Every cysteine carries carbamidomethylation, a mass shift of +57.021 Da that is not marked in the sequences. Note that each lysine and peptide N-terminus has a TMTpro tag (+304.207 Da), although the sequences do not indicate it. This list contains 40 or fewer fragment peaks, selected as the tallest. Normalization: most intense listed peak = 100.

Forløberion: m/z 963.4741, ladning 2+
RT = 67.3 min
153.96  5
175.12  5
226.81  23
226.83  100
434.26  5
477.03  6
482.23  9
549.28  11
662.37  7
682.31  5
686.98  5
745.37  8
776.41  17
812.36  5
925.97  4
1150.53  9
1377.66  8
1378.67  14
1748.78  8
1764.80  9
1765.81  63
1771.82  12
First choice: EDLNPIEEAEGYSR
Confidence: 0.99
Alternative assignments: none found
PTMs: only the fixed ones
Chemical formula: C76[13C]7H129N19[15N]2O31
Theoretical neutral mass: 1924.9339 Da
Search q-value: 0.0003
Neutral mass: 1924.934 Da
Ions assigned: {"y1+": 175.12, "b1+": 434.26, "y4+": 482.23, "b2+": 549.28, "b3+": 662.37, "y6+": 682.31, "b4+": 776.41, "y10+": 1150.53, "y12+": 1377.66, "y12+ isotope": 1378.67}

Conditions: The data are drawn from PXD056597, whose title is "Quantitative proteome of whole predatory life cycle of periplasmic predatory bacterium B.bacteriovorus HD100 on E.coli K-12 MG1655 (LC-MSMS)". The analysed material came from Bdellovibrio bacteriovorus HD100. Sample conditions: strain: HD100 and K-12 MG1655; material: cell pellet; genotype: wild type; medium: Ca/HEPES buffer. Proteins were cut into peptides with trypsin. Run on Orbitrap Fusion Lumos.